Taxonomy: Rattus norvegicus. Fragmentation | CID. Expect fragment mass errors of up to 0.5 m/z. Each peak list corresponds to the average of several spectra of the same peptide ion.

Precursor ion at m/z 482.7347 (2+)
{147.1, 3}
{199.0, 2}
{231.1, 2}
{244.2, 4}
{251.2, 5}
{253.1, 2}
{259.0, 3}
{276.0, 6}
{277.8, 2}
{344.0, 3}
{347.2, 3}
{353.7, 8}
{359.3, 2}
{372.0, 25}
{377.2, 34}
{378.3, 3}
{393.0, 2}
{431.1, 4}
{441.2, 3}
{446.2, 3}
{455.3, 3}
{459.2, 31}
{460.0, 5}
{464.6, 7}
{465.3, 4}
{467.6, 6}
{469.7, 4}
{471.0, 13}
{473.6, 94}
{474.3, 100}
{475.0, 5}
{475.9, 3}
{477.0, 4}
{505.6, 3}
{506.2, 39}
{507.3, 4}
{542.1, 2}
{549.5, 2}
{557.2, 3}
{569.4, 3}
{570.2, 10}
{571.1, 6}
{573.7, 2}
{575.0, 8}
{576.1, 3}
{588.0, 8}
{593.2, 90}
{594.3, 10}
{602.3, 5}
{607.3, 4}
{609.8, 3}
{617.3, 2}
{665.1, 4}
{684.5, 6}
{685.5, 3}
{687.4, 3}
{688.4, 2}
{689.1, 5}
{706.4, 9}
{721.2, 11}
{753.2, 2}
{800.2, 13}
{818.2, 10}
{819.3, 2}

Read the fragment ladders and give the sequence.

Precursor m/z 482.7347, charge 2+, neutral mass 963.455 Da.

y-ion series, C-terminus onward, starting at 19.018 (water plus a proton):
y1 147.1: +128.1 = K/Q
y2 276.0: +128.9 = E
y3 377.2: +101.2 = T
y4 506.2: +129.0 = E
y5 593.2: +87.0 = S
y6 706.4: +113.2 = L/I
Spacing between the final y ion and MH+: 258.1 = tentatively E + E

b series, read from the N-terminus, beginning at a proton (1.007):
b? 372.0: +371.0 = a gap, left open
b? 459.2: +87.2 = S
b? 588.0: +128.8 = E
b? 818.2: +230.2 = a gap (could be D + D, or E + T, or M + V, in either order)
The whole peptide (MH+ - H2O) lies 128.3 above the last b ion, matching K/Q

That gives [258.1]LSETE(K/Q); these steps do not settle the rest. Read L as L or I.

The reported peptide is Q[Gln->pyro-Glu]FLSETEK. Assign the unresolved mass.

Q[Gln->pyro-Glu]F accounts for the 258.1 gap (calc. 258.100).
Calculated mass 963.455 Da; observed 963.455 Da.

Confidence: 99%
Fragment annotation:
m/z 147.1: y1
m/z 276.0: y2
m/z 377.2: y3
m/z 506.2: y4
m/z 593.2: y5
m/z 706.4: y6
m/z 353.7: y6^2+
m/z 372.0: b3
m/z 459.2: b4
m/z 588.0: b5
m/z 818.2: b7
m/z 441.2: b4-18
m/z 570.2: b5-18
m/z 800.2: b7-18
m/z 231.1: a2
m/z 344.0: a3
m/z 473.6: parent-18^2+
m/z 378.3: y3 iso1
m/z 507.3: y4 iso1
m/z 594.3: y5 iso1
m/z 819.3: b7 iso1